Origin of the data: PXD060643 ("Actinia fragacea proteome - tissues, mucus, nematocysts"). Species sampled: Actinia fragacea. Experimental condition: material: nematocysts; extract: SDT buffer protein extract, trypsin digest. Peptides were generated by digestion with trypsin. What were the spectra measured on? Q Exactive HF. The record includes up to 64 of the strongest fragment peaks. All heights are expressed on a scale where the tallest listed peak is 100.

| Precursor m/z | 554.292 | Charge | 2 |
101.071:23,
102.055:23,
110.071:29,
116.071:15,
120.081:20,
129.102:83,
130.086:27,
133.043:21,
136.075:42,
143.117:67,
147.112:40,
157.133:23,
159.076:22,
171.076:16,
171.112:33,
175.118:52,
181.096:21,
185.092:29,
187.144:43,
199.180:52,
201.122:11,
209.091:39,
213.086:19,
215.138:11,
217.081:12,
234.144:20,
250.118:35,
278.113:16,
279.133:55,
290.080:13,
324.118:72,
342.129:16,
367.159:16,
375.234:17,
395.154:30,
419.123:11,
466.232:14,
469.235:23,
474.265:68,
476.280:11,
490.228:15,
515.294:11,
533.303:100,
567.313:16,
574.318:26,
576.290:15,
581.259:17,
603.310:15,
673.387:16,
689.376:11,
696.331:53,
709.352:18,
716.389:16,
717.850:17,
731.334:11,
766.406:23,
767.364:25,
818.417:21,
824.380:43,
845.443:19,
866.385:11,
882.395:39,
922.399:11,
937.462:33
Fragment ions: 129.102 [y1-H2O] | 130.086 [y1-NH3] | 143.117 [a2] | 147.112 [y1] | 171.112 [b2] | 234.144 [y2] | 466.232 [y4] | 469.235 [y8(2+)] | 581.259 [y5] | 709.352 [y6] | 824.380 [y7] | 937.462 [y8]
Top hit: GLLDKDTMSK
Posterior probability: 99%
PTMs: none
Chemical formula: C46H82N12O17S
Monoisotopic mass: 1106.5642 Da
Explained intensity: 24%
Bond coverage: 7 of 9
Residues the ladder does not order: G1-L2, T7-M8